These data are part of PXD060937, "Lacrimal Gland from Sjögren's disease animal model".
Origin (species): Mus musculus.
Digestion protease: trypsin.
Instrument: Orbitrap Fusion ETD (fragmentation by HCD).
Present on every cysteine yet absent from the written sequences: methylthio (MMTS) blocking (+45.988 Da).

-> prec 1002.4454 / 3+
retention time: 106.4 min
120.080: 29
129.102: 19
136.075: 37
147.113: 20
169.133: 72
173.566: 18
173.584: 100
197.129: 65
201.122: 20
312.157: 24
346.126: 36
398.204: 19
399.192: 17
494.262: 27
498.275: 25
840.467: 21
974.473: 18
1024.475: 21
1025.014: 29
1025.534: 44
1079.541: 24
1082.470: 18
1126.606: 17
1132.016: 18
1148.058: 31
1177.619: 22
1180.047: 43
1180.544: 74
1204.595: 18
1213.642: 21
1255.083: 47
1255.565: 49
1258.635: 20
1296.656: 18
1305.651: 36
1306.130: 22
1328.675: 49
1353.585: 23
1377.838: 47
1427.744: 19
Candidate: DSVPVCPVDASGCFTEEVTHFVGQYVK
How sure: possible
Could also be: none close
Observed mass: 3004.314 Da
Peaks accounted for: 120.080 -> imm(F), 129.102 -> y1-H2O, 136.075 -> imm(Y), 147.113 -> y1, 399.192 -> b4, 840.467 -> y7, 1024.475 -> y18²⁺, 1177.619 -> y10, 1180.047 -> y21²⁺, 1180.544 -> y21²⁺ iso1